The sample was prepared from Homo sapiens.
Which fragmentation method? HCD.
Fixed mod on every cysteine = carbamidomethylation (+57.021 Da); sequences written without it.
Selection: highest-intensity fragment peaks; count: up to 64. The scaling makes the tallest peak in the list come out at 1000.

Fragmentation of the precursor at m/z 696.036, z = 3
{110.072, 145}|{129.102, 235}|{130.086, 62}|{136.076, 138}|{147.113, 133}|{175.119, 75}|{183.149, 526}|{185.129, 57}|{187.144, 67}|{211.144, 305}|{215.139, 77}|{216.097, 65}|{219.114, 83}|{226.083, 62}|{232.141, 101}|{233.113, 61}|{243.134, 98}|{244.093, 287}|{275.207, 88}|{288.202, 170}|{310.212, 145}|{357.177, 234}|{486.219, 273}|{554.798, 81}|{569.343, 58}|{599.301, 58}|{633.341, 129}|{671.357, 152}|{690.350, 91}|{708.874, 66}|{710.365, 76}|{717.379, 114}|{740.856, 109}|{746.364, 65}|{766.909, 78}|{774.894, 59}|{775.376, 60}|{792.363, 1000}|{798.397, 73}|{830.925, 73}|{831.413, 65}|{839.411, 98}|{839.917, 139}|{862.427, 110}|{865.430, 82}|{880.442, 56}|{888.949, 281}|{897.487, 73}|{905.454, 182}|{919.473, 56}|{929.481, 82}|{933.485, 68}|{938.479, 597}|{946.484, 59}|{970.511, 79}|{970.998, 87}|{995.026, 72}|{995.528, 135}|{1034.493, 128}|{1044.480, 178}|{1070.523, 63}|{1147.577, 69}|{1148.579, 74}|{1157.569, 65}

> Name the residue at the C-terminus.
That is lysine (K).

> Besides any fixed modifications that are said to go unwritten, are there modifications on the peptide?
No, none.

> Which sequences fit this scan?
PIVVEDKEEKKEEEEKK
Assignment confidence: 0.99

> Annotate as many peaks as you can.
129.102,y1-H2O
130.086,y1-NH3
147.113,y1
183.149,a2
211.144,b2
275.207,y2
310.212,b3
717.379,y11++
774.894,y12++
839.411,y13++
839.917,y13++ M+1
880.442,y14-NH3++
888.949,y14++
919.473,y7
929.481,y15-H2O++
938.479,y15++
995.026,y16++
995.528,y16++ M+1

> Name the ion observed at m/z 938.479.
m/z 938.479: y15++, the last 15 residues (VVEDKEEKKEEEEKK), charge 2+.

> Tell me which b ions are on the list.
b2 and b3.

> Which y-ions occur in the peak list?
y1, y2, y7, y11, y12, y13, y14, y15 and y16.